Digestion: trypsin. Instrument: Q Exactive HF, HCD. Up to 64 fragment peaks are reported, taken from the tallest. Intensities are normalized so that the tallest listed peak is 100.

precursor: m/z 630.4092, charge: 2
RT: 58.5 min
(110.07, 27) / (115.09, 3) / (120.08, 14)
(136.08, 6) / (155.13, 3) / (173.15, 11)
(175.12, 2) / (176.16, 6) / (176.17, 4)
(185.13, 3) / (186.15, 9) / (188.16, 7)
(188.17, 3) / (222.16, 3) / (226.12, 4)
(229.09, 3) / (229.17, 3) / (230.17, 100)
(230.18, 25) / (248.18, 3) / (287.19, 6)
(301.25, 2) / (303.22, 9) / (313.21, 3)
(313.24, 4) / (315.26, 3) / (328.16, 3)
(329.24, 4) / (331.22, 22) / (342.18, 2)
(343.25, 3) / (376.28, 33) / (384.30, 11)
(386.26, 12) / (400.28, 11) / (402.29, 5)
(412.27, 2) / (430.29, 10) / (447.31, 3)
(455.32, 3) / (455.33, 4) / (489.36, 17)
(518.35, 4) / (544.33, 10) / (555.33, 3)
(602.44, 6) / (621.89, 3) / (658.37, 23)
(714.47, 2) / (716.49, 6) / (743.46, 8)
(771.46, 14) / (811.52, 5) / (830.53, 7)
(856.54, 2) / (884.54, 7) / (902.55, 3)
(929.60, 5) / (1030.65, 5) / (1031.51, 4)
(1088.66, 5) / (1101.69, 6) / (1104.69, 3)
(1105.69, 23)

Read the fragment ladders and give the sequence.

The precursor sits at m/z 630.4092 with charge 2+, so the neutral mass is 1258.804 Da.

y series, read from the C-terminus, beginning at water plus a proton (19.018):
y1 376.28: +357.26 = K(+229.16)
y2 489.36: +113.08 = L/I
y3 602.44: +113.08 = L/I
y4 716.49: +114.05 = N
y5 830.53: +114.04 = N
y6 929.60: +99.07 = V
Delta mass, final y ion to intact peptide (MH+): 330.21 = T with the terminal +229.16

Take a proton (1.007) as the start and read the b series from the N-terminus:
b1 331.22: +330.21 = T with the terminal +229.16
b2 430.29: +99.07 = V
b3 544.33: +114.04 = N
b4 658.37: +114.04 = N
b5 771.46: +113.09 = L/I
b6 884.54: +113.08 = L/I
Step from the last b ion to MH+ less water: 357.26 = K(+229.16)

Match: [TMT6plex]-TVNNLLK[TMT6plex], calculated mass 1258.801 Da. These steps cannot tell L from I.

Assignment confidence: 0.99
Labelled peaks:
y1: 376.28
y2: 489.36
y3: 602.44
y4: 716.49
y5: 830.53
y6: 929.60
b1: 331.22
b2: 430.29
b3: 544.33
b4: 658.37
b5: 771.46
b6: 884.54
b2-H2O: 412.27
a1: 303.22
a2: 402.29
a5: 743.46
a6: 856.54
prec-NH3++: 621.89
internal VNN: 328.16
internal NNL: 342.18
cleaved tag: 230.17